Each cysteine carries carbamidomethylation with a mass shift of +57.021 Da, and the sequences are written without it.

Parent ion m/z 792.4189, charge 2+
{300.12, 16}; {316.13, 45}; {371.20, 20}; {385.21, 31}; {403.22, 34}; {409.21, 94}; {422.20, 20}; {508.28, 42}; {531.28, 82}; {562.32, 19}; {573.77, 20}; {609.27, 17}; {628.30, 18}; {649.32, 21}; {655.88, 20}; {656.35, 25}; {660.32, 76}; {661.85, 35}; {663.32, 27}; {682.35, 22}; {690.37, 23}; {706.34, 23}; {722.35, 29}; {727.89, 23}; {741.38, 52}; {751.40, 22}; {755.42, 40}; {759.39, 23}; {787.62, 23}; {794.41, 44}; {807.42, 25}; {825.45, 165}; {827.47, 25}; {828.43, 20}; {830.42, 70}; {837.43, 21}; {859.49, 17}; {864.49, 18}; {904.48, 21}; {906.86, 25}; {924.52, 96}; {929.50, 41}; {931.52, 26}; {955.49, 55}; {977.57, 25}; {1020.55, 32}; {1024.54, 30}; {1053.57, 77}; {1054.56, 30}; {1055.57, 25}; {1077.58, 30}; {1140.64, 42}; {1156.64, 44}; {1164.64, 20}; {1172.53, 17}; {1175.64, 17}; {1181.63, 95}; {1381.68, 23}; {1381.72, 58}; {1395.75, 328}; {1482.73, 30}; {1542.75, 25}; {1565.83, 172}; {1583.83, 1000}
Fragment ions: 409.21 = y3 | 508.28 = y4 | 825.45 = y7 | 924.52 = y8 | 1053.57 = y9 | 1181.63 = y10 | 1395.75 = y11 | 403.22 = b3 | 531.28 = b4 | 660.32 = b5 | 759.39 = b6 | 830.42 = b7 | 929.50 = b8 | 1175.64 = b10 | 661.85 = b11^2 | 385.21 = b3-18 | 741.38 = b6-18 | 371.20 = b6-18^2 | 1583.83 = prec
Plausible peptides:
* STK[hydroxyisobutyryl]QEVAVFVFDK | 90%
PTMs: hydroxyisobutyrylation on K3; Chemical formula: C73H114N16O23; Calculated monoisotopic mass: 1582.8243 Da; Precursor error: -0.6 ppm; Matched intensity: 64%; Bond coverage: 10 of 12; Protein's organism: Mus musculus; Observed mass: 1582.823 Da; Residues the ladder does not order: S1-T2, D12-K13

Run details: Source organism: Mus musculus. Sample conditions: material: kidney. Protein digestion was performed with trypsin. The mass spectrometer was timsTOF Pro. These are deconvoluted peaks, so an ion of higher charge, the precursor included, can appear at its 1+ m/z.